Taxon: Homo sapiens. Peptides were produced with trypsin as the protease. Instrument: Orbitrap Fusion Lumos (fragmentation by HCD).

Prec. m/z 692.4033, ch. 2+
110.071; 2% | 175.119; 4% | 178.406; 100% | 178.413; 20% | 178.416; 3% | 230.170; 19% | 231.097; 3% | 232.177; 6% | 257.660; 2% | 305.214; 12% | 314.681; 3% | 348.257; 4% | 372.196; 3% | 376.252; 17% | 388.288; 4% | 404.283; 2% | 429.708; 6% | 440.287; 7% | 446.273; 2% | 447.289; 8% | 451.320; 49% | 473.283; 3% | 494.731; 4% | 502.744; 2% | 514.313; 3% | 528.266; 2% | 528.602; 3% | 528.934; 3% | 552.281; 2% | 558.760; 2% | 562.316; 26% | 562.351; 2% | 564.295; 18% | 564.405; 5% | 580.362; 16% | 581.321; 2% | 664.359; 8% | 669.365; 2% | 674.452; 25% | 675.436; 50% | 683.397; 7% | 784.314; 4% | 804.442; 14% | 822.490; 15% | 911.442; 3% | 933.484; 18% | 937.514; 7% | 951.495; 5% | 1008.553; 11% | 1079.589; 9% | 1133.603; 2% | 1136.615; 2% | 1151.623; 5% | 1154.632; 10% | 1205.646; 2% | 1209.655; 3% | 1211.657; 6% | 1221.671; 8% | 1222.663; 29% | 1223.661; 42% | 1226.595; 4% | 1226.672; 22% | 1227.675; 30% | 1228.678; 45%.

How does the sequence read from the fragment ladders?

The precursor m/z of 692.4033 at charge 2+ translates to a neutral mass of 1382.792 Da.

From the C-terminus, the y series, with water plus one proton (19.018) as its origin:
y1 451.320: +432.302 = K(+304.21)
y2 580.362: +129.042 = E
y4 822.490: +242.128 = perhaps E + L/I (order unknown)
y5 937.514: +115.024 = D
y6 1008.553: +71.039 = A
From the end of the y ladder to the whole peptide (MH+): 375.25 = A with the terminal +304.21

b series, reading in from the N-terminus, initial value a proton (1.007):
b1 376.252: +375.245 = A with the terminal +304.21
b2 447.289: +71.037 = A
b3 562.316: +115.027 = D
b5 804.442: +242.126 = perhaps E + L/I (order unknown)
b6 933.484: +129.042 = E
How far from the last b ion to MH+ minus water? 432.30 = K(+304.21)

From these steps alone: (tmtpro)-AAD[242.126 Da]EK(tmtpro).

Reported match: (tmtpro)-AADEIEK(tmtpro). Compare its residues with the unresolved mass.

242.126: EI, 242.127 by calculation
Its calculated mass is 1382.790 Da, and the precursor gives 1382.792.

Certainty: 90%
Peak annotations:
305.214: cleaved tag
348.257: a(1)
376.252: b(1)
447.289: b(2)
451.320: y(1)
562.316: b(3)
562.351: y(2)-H2O
580.362: y(2)
675.436: y(3)-H2O
683.397: precursor-H2O(2+)
804.442: b(5)
822.490: y(4)
933.484: b(6)
937.514: y(5)
1008.553: y(6)